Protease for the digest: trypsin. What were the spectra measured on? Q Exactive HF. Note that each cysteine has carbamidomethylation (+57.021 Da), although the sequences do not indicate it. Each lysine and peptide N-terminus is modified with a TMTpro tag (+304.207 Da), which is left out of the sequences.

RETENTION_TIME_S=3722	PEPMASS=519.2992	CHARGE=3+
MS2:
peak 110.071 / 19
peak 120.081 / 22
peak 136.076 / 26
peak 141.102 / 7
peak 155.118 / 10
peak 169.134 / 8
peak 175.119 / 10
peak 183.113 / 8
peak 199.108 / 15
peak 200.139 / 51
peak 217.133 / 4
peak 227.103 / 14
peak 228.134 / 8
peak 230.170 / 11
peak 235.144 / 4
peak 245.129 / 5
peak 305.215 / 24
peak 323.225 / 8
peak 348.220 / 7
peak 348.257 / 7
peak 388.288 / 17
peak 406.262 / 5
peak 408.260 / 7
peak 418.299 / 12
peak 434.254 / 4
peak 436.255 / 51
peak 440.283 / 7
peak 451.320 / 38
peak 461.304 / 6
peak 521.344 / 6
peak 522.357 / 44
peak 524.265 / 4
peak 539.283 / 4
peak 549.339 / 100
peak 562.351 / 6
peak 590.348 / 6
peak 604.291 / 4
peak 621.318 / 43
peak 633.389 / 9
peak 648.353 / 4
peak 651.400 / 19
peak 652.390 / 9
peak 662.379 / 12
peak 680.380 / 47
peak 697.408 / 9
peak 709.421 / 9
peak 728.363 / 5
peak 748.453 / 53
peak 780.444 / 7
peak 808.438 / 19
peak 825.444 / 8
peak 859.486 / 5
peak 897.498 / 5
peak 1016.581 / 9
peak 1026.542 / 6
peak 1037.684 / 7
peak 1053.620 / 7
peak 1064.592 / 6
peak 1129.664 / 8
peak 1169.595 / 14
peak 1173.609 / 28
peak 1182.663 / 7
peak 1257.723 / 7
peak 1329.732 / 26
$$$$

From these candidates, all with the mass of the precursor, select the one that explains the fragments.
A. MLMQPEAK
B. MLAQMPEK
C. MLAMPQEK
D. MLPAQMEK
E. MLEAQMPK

Result: A, MLMQPEAK. Matching the b and y ions to the spectrum gives 8 for A, 3 for B, 3 for C, 3 for D and 3 for E.

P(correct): 0.99
Ions assigned: b2 at 549.339, y4 at 748.453, b1 at 436.255, b3 at 680.380, y2 at 522.357, y1 at 451.320, tag ion at 305.215, y3 at 651.400, b4 at 808.438, internal PE-CO at 199.108, internal PE at 227.103, a3 at 652.390, y3-H2O at 633.389, a1 at 408.260, a4 at 780.444, a2 at 521.344, y5-NH3 at 859.486